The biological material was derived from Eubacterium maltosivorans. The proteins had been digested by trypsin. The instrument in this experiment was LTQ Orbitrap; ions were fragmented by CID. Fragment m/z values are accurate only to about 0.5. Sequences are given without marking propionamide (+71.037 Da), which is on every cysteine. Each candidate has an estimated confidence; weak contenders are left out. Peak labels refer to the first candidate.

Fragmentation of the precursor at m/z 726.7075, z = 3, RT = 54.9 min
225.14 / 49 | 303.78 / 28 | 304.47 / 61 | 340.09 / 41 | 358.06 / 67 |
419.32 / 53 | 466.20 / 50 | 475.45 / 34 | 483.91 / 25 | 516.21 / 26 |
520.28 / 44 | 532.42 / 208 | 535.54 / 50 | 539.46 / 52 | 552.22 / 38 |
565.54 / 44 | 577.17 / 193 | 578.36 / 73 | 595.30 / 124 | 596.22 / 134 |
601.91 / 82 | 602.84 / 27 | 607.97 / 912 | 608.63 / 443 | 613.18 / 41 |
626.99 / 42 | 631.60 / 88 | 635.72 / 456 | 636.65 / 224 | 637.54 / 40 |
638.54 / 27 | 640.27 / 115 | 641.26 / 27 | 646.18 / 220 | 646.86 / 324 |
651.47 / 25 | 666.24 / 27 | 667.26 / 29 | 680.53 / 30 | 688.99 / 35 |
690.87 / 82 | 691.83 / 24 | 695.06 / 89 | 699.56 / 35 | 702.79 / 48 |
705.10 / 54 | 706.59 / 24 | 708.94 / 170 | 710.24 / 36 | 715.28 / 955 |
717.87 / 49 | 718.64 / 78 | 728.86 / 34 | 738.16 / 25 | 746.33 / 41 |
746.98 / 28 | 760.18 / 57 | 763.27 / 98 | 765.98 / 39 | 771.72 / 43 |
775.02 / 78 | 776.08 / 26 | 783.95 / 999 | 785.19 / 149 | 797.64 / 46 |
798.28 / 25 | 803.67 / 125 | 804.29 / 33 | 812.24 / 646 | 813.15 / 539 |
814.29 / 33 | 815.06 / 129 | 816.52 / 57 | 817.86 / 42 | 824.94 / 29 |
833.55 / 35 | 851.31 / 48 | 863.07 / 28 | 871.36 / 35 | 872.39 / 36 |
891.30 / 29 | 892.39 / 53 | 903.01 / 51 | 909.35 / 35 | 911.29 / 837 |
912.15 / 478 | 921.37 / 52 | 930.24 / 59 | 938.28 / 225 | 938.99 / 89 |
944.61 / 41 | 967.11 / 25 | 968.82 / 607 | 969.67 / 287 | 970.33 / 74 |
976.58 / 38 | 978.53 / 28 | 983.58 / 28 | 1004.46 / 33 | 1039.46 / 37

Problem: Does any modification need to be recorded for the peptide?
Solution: Nope.

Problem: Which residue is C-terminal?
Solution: Arginine (R)

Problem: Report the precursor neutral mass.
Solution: Evaluating 3 × (m/z − 1.00728) gives 2177.101 Da.

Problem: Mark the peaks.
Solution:
419.32	y3 +DER
532.42	y4 +I
635.72	y11^2
812.24	y15^2
911.29	y17^2 +PT
607.97	y17^3
968.82	y18^2 +D
646.18	y18^3
710.24	b7
909.35	b9 +AQ
938.28	b18^2
595.30	b6-H2O
763.27	b8-H2O
815.06	b16-H2O^2

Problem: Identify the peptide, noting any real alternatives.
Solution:
1. ELDPTGPAQPIEKNGVIDER	99%

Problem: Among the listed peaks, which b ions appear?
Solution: b7, b9 and b18.